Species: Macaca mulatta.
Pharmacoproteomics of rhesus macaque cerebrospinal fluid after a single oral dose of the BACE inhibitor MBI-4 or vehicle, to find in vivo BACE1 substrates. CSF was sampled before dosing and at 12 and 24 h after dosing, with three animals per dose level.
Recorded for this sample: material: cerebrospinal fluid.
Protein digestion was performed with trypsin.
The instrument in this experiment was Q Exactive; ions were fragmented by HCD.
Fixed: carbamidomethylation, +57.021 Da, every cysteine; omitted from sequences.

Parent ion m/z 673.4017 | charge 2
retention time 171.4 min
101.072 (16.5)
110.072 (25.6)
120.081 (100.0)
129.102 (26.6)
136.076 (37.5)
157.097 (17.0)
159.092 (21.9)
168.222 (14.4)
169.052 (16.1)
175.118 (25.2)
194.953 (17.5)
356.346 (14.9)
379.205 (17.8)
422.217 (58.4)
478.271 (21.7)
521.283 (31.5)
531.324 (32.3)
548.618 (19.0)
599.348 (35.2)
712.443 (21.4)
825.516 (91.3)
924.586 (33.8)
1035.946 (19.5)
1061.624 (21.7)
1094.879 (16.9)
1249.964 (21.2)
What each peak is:
  101.07 imm Q
  110.07 imm H
  129.10 a1
  157.10 b1
  175.12 y1
  422.22 b3
  521.28 b4
  531.32 y9^2
  599.35 y5
  712.44 y6
  825.52 y7
  924.59 y8
Candidates: {"[+43.0058]-LQHVLLPVLDR": 0.90}
Calculated mass: 1344.7878 Da
Precursor mass error: +0.8 ppm
Protein match: Complement factor D (CFD, F6YBP7)
Precursor neutral mass: 1344.789 Da